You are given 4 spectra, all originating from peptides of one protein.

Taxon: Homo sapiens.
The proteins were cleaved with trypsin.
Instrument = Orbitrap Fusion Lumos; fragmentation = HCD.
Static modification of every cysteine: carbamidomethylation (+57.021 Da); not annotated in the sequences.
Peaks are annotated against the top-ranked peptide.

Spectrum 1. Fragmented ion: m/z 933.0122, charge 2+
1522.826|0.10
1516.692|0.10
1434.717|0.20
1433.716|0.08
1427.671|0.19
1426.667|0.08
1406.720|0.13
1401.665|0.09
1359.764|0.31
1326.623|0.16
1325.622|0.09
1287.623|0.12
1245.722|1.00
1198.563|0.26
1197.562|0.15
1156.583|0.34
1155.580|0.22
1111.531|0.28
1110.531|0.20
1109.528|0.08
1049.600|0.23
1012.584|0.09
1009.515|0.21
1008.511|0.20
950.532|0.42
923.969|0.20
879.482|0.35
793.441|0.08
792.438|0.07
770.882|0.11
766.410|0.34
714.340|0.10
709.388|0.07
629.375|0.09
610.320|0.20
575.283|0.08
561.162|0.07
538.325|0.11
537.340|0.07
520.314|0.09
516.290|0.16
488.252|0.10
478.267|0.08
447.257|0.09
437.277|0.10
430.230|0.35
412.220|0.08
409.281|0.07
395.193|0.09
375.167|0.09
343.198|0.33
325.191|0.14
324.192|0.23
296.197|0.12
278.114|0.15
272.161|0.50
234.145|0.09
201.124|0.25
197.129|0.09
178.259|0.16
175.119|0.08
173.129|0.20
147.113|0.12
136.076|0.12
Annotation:
- 1245.722: y12
- 272.161: b3
- 950.532: y9
- 430.230: y4-NH3
- 766.410: y7
- 343.198: b4
- 1359.764: y13
- 201.124: b2
- 1049.600: y10
- 173.129: a2
- 610.320: y5
- 278.114: internal-YN
- 325.191: b4-H2O
- 136.076: imm. Y
- 147.113: y1
- 296.197: internal-PVV
- 1522.826: y14
- 488.252: b5-H2O
- 197.129: internal-PV
- 234.145: y2
- 447.257: y4
- 375.167: internal-YNP
- 537.340: internal-PVVALG
- 709.388: y6
Sequence: SIAAYNPVVALGVYNVSK [secure]

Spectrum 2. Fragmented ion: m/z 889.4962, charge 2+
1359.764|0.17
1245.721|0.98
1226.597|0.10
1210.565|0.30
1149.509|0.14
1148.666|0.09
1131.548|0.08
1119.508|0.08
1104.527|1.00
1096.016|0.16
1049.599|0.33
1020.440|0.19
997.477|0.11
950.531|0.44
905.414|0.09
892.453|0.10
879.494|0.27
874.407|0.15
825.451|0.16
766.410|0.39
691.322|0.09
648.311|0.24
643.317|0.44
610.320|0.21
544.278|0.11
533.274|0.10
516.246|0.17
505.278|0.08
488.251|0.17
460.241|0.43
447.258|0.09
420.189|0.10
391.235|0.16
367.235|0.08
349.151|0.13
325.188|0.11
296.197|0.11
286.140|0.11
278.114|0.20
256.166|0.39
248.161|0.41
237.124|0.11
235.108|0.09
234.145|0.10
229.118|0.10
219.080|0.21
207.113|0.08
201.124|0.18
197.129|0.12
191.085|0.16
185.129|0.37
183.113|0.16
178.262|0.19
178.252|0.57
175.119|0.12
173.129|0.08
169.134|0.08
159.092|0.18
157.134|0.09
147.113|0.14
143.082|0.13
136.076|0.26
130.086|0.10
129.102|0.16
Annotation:
- 1245.721: y12
- 950.531: y9
- 766.410: y7
- 256.166: b3
- 185.129: b2
- 1049.599: y10
- 879.494: y8
- 136.076: imm. Y
- 610.320: y5
- 1359.764: y13
- 516.246: b5-NH3
- 129.102: y1-H2O
- 147.113: y1
- 349.151: internal-AYN
- 296.197: internal-PVV
- 130.086: y1-NH3
- 420.189: internal-AAYN
- 533.274: b5
- 234.145: y2
- 447.258: y4
- 1148.666: y11
- 157.134: a2
- 505.278: a5
- 367.235: internal-PVVA
Sequence: IAAYNPVVALGVYNVSK [secure]

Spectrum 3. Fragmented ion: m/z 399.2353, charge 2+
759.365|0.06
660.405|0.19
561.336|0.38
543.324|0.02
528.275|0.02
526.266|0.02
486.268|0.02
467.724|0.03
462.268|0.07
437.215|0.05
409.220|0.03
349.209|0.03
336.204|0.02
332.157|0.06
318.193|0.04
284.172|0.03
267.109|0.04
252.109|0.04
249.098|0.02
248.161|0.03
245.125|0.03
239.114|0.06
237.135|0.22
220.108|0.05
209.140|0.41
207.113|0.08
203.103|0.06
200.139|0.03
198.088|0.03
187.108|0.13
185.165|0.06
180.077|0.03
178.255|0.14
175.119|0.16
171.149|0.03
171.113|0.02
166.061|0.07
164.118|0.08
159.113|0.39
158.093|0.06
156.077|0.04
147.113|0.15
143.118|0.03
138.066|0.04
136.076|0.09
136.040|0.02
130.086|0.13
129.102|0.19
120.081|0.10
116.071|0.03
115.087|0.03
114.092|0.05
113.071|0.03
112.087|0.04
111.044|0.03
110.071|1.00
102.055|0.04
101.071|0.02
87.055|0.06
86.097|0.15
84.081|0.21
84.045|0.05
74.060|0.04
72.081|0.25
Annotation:
- 110.071: imm. H
- 209.140: a2
- 561.336: y5
- 72.081: imm. V
- 237.135: b2
- 660.405: y6
- 175.119: y1
- 86.097: imm. L/I
- 462.268: y4
- 332.157: y3-NH3
- 158.093: y1-NH3
- 112.087: imm. R-NH3
- 318.193: b3-H2O
- 245.125: y2-NH3
- 543.324: y5-H2O
- 336.204: b3
Sequence: HVVISSR [probable]

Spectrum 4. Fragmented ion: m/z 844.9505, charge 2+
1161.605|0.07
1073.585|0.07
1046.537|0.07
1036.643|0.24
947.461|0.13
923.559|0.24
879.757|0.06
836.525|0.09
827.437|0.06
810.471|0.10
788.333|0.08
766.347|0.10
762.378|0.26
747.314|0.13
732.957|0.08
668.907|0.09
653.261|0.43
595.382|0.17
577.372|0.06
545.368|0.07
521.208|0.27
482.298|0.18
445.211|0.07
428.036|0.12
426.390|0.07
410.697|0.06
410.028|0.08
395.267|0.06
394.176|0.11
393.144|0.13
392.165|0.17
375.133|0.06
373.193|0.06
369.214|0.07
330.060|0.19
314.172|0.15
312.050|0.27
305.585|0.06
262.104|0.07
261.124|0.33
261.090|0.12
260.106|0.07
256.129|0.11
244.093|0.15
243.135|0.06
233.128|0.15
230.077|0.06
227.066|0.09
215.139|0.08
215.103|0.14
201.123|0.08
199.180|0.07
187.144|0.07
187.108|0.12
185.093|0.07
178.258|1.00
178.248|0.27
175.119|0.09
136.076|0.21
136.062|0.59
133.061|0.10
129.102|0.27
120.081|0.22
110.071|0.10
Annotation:
- 653.261: y5
- 521.208: internal-PYME
- 923.559: b9
- 1036.643: b10
- 136.076: imm. Y
- 482.298: b5
- 392.165: internal-PYM
- 595.382: b6
- 244.093: y2-H2O
- 393.144: y3
- 256.129: b3
- 766.347: y6
- 133.061: y1
- 810.471: b8
- 185.093: b2
- 369.214: b4
- 262.104: y2
- 375.133: y3-H2O
- 577.372: b6-H2O
- 395.267: internal-PALL
Sequence: SPALLLSQLLPYMEN [secure]

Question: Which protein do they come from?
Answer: Dehydrogenase/reductase SDR family member 2, mitochondrial (DHRS2, Q13268).

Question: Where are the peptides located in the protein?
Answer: HVVISSR (62-68), SPALLLSQLLPYMEN (148-162), SIAAYNPVVALGVYNVSK (172-189), IAAYNPVVALGVYNVSK (173-189).

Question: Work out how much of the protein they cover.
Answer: 40 of 280 residues (14%).